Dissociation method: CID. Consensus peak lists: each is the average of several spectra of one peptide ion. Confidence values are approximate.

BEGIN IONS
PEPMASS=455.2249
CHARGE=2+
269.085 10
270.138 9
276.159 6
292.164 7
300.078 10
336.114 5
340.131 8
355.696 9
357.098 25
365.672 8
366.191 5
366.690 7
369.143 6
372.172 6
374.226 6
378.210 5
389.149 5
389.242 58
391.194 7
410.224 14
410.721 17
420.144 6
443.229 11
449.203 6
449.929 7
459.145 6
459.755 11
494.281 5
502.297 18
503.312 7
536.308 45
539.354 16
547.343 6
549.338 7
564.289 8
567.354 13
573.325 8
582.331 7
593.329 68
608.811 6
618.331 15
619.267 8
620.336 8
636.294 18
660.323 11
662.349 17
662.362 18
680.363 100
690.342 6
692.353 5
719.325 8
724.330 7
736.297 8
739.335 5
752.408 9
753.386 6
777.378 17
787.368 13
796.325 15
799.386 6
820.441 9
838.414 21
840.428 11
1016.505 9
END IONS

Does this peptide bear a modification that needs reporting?
None to report.

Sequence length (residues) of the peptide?
Number of residues: 8.

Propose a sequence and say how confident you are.
DNSGFITR
Chance of being right: 99%

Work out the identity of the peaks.
276.159 -> y2 | 300.078 -> b3-NH3 | 357.098 -> b4-NH3 | 389.242 -> y3 | 536.308 -> y4 | 593.329 -> y5 | 662.349 -> y6-H2O | 680.363 -> y6 | 777.378 -> y7-NH3

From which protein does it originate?
Calcium-dependent protein kinase 2 (CPK2, P49101), residues 453 to 460.